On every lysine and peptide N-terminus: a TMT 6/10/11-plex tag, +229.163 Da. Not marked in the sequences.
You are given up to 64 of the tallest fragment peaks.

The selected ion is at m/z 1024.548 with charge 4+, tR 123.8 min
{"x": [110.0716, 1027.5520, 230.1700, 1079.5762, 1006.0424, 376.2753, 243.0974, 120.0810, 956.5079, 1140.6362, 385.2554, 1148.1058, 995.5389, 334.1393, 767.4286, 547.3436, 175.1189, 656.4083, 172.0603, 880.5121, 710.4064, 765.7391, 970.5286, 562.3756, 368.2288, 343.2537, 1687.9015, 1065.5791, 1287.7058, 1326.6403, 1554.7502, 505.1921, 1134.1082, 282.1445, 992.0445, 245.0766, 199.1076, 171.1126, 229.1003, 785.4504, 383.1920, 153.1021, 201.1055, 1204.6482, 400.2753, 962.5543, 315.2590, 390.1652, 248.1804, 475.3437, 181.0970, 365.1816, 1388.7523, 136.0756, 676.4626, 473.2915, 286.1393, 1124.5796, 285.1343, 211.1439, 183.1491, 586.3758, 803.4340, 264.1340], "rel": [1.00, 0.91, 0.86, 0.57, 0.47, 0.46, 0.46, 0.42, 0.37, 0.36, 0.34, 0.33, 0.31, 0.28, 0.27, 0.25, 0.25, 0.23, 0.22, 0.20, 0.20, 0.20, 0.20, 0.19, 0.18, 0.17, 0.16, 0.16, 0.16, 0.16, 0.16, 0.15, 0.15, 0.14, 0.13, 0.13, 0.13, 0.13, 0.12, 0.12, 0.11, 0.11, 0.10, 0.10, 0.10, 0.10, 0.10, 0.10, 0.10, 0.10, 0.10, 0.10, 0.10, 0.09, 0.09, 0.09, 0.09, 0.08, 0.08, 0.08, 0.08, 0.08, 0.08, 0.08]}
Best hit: LGFYGLDESDLDKVFHLPTTTFIGGQESALPLR, 99%
Formula: C183[13C]8H294N42[15N]2O55
Explained intensity: 75%
Cleavages seen: 24 of 32
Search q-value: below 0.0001
Source protein: 2-oxoglutarate dehydrogenase complex component E1 (OGDH, F6WSE2)
Protein positions: 201-233
Peak assignments:
  110.0716 immonium H
  120.0810 immonium F
  136.0756 immonium Y
  171.1126 GL internal
  175.1189 y1
  181.0970 PT-H2O internal
  183.1491 LP-CO internal
  199.1076 PT internal
  211.1439 LP internal
  230.1700 tag ion
  245.0766 DE internal
  285.1343 FH internal
  286.1393 GLD internal
  315.2590 a1
  343.2537 b1
  368.2288 y3-NH3
  385.2554 y3
  400.2753 b2
  473.2915 DK internal
  547.3436 b3
  586.3758 LDK internal
  656.4083 y6
  710.4064 b4
  765.7391 b16 3+
  767.4286 b5
  785.4504 y7
  803.4340 b17 3+
  880.5121 b6
  956.5079 b13 2+
  970.5286 y9
  995.5389 b7
  1006.0424 b14 2+
  1027.5520 y10
  1079.5762 b15 2+
  1124.5796 b8
  1140.6362 y11
  1148.1058 b16 2+
  1204.6482 b17 2+
  1287.7058 y12
  1326.6403 b10
  1388.7523 y13
  1554.7502 b12
  1687.9015 y16

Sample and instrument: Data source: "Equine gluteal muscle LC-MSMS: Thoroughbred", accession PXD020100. The biological material was derived from Equus caballus. Experimental condition: strain: Thoroughbred; material: gluteus medius muscle; mixed groups: 5 RER-susceptible and 5 control horses in one TMT11 multiplex. Enzyme: trypsin. Mass spectrometer used: Q Exactive HF.